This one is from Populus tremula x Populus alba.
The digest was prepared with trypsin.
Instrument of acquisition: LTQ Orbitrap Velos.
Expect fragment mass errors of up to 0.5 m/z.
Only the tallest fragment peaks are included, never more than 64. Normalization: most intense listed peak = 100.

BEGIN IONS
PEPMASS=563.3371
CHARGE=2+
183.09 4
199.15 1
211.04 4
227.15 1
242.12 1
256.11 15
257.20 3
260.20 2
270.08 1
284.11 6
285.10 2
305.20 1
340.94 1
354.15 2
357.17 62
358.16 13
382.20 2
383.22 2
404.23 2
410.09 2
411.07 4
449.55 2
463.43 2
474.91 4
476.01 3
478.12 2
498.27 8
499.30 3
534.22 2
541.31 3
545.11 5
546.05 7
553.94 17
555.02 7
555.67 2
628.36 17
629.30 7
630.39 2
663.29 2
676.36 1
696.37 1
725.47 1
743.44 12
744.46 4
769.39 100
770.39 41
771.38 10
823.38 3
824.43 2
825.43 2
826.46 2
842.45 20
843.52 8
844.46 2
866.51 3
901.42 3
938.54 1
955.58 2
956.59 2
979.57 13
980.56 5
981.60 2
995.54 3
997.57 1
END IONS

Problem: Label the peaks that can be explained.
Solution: 260.20: y2 +IK; 357.17: y3 +P; 628.36: y5 +RD; 743.44: y6 +D; 842.45: y7 +V; 284.11: b2 +(+57.02)-IL; 498.27: b4 +VD; 769.39: b6 +RD; 866.51: b7 +P; 979.57: b8 +I; 825.43: y7-NH3; 256.11: a2; 358.16: y3 isotope; 499.30: b4 isotope; 629.30: y5 isotope; 744.46: y6 isotope; 770.39: b6 isotope; 843.52: y7 isotope; 980.56: b8 isotope

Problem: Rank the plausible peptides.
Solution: (+57.02)-ILVDRDPIK
How sure: 90%